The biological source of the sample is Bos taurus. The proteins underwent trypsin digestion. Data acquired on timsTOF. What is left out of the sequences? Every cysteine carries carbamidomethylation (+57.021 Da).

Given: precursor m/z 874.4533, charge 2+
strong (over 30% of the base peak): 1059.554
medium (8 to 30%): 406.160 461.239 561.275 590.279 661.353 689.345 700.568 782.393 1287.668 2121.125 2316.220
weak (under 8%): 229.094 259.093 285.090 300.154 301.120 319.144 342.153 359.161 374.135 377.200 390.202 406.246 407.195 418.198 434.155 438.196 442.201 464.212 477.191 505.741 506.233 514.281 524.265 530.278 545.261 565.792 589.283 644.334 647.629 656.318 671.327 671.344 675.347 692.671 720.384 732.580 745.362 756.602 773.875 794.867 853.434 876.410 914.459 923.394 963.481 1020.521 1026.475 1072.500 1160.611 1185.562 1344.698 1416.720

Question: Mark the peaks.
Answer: 377.200 [y3] | 720.384 [y6] | 1059.554 [y9] | 530.278 [y9 2+] | 1287.668 [y11] | 644.334 [y11 2+] | 1416.720 [y12] | 782.393 [y13 2+] | 461.239 [b4] | 590.279 [b5] | 689.345 [b6] | 589.283 [y5-H2O] | 773.875 [y13-NH3 2+] | 671.344 [b6-H2O] | 661.353 [a6] | 259.093 [internal EE] | 390.202 [internal LFE] | 406.160 [internal FEE]

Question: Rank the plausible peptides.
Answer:
1) ALFEEVPELLTETEK | very high

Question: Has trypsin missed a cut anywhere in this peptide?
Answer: Missed cleavages: none.

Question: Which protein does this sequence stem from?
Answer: Bifunctional purine biosynthesis protein ATIC (ATIC, Q0VCK0), residues 510 to 524.